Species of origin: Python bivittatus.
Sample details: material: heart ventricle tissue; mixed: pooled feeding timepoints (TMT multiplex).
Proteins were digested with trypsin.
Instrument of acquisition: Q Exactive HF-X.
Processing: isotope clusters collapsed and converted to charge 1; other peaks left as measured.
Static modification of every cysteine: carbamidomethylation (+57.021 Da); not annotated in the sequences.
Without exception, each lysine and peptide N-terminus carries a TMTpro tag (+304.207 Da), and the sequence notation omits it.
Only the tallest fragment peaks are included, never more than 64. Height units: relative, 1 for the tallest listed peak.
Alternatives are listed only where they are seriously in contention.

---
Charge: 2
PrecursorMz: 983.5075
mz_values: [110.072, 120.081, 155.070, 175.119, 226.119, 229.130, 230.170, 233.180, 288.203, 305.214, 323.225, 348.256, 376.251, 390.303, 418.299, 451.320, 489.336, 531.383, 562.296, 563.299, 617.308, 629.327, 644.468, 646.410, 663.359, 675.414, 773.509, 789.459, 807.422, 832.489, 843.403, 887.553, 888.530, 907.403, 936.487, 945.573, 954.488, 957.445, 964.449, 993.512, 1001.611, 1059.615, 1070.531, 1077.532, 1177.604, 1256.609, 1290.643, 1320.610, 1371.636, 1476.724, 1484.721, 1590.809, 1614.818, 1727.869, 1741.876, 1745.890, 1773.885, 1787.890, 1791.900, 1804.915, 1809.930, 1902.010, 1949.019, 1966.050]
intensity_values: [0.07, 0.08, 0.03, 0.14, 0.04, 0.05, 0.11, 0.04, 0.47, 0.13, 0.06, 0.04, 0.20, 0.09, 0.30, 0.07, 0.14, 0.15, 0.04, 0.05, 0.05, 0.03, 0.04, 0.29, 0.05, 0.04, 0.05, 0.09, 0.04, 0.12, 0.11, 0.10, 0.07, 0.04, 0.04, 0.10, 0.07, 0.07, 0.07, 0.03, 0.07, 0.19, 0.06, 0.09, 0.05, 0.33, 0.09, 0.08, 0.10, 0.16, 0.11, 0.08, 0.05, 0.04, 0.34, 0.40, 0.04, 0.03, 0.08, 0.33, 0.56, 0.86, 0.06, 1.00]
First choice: LIDWLNPEMM(+15.99)DLR, tentative, 60%; LIDWLNPEM(+15.99)MDLR, tentative, 40%
Source protein: Leukocyte elastase inhibitor (LOC103051813, A0A9F5IG69)
Interpreted peaks for the leading candidate: 288.203 = y2; 1256.609 = y10-CH4SO; 418.299 = b1; 646.410 = b3; 1059.615 = b6; 531.383 = b2; 175.119 = y1; 305.214 = cleaved tag; 832.489 = b4; 1484.721 = y12-CH4SO; 843.403 = y7-CH4SO; 1371.636 = y11-CH4SO; 945.573 = b5; 390.303 = a1; 1320.610 = y10; 1791.900 = b12; 957.445 = y8-CH4SO; 1070.531 = y9-CH4SO; 1614.818 = b11-CH4SO; 617.308 = y5-CH4SO; 1773.885 = b12-H2O; 907.403 = y7